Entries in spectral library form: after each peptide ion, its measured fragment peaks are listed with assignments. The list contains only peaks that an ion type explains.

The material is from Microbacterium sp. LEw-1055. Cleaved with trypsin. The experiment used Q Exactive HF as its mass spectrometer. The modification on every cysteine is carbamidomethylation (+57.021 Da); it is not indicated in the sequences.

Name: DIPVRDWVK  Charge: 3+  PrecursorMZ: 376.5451
```
84.081 40 = K-NH3 immonium
86.097 43 = L/I immonium
88.040 8 = a1
129.102 24 = y1-H2O
130.086 33 = y1-NH3
147.113 27 = y1
159.092 11 = W immonium
201.123 100 = a2
246.181 3 = y2
353.230 2 = internal PVR
432.258 1 = y3
450.255 1 = y7 2+
468.256 20 = internal PVRD
557.281 2 = internal VRDW
654.336 13 = internal PVRDW
686.364 1 = y5-NH3
802.447 1 = y6
```
Certainty: very strong, 99%